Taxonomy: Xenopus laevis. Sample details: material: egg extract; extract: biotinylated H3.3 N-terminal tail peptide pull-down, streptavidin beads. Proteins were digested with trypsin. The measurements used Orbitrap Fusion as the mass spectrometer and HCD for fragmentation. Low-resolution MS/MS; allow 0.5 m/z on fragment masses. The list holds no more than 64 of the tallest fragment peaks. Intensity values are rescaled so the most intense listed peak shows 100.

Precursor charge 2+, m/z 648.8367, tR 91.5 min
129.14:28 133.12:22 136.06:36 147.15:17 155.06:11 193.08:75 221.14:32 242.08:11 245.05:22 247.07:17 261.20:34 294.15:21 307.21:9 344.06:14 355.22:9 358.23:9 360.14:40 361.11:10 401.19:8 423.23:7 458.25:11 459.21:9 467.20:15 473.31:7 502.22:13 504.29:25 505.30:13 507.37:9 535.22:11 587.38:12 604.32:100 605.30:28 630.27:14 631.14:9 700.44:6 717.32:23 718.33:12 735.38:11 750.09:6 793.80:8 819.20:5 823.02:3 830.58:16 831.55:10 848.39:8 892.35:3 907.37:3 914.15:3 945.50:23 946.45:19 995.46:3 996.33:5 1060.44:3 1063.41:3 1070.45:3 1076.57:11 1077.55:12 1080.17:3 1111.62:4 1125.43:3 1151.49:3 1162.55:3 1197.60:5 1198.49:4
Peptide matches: {"GYMDLLPFVNK": 0.99}
Mods: none | Monoisotopic mass: 1295.6584 Da | Precursor mass error: +0.3 ppm
Annotated peaks:
y1 147.15
y2 261.20
y3 360.14
y4 507.37
y5 604.32
y6 717.32
y7 830.58
y8 945.50
y8^2 473.31
y9 1076.57
b2 221.14
b4 467.20
y1-H2O 129.14
y5-NH3 587.38
y6-NH3 700.44
a2 193.08
Y immonium 136.06
y3+i 361.11
y5+i 605.30
y6+i 718.33
y7+i 831.55